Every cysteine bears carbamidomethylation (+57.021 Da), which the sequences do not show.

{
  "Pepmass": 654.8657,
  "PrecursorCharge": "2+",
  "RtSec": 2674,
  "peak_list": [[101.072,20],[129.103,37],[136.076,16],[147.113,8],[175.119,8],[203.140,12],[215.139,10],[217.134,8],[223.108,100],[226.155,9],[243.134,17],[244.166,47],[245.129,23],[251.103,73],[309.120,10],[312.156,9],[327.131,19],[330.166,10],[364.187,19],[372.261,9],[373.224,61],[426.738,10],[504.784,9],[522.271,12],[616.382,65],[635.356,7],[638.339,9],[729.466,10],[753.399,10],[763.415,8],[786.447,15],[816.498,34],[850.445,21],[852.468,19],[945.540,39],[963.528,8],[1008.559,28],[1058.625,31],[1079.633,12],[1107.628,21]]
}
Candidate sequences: {"SYLESLPFKPK": "99%"}
Modified residues: none; Calculated monoisotopic mass: 1307.7125 Da; Share of listed intensity explained: 71%; Bond coverage: 8 of 10; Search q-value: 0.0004; Source protein: Mitogen-activated protein kinase (LOC116289672, A0A6P8H7T1); Precursor neutral mass: 1307.717 Da
Matched peaks: 223.108 (a2), 251.103 (b2), 616.382 (y5), 373.224 (internal PFK), 244.166 (y2), 945.540 (y8), 129.103 (y1-H2O), 816.498 (y7), 1058.625 (y9), 245.129 (internal PF), 364.187 (b3), 243.134 (internal LE), 136.076 (Imm-Y), 729.466 (y6), 215.139 (internal LE-CO), 330.166 (internal LES), 372.261 (y3), 312.156 (internal LES-H2O), 226.155 (y2-H2O), 147.113 (y1), 217.134 (internal PF-CO)

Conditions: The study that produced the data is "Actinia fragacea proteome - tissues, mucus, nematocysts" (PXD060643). The sample was taken from Actinia fragacea. Conditions of this sample: extract: SDT buffer protein extract, trypsin digest. Protein digestion was performed with trypsin. Recorded with HCD fragmentation (instrument: Q Exactive HF).